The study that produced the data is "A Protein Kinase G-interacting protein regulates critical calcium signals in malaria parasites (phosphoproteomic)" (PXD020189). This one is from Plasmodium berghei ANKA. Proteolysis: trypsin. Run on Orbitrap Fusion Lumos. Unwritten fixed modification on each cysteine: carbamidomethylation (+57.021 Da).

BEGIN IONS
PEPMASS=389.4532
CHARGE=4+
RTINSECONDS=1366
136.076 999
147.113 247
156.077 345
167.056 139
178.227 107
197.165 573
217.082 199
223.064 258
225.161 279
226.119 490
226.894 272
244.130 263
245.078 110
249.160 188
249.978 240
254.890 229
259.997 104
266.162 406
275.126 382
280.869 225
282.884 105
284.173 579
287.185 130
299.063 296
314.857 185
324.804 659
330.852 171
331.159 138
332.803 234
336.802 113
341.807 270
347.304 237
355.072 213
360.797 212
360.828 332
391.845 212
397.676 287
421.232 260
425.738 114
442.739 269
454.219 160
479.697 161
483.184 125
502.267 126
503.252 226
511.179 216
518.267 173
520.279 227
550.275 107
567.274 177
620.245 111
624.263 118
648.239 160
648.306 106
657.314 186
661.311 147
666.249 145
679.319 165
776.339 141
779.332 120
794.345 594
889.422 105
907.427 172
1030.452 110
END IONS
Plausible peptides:
#1 KIYDKIDEEHHK (secure)
PTMs: none; Molecular formula: C69H107N19O22; Monoisotopic mass: 1553.7838 Da; Precursor mass error: -0.1 ppm; Explained intensity: 40%; Measured neutral mass: 1553.784 Da; Order taken from the database: K1-I2, Y3-D4
Interpreted peaks:
- 136.076: imm(Y)
- 147.113: y1
- 225.161: b2-NH3
- 266.162: y2-H2O
- 284.173: y2
- 331.159: y5-H2O^2
- 397.676: y6^2
- 421.232: y3
- 454.219: y7^2
- 502.267: b4-H2O
- 503.252: b4-NH3
- 511.179: DEEH internal
- 518.267: y8^2
- 520.279: b4
- 550.275: y4
- 648.306: y10-H2O^2
- 657.314: y10^2
- 661.311: y5-H2O
- 679.319: y5
- 776.339: y6-H2O
- 794.345: y6
- 889.422: y7-H2O
- 907.427: y7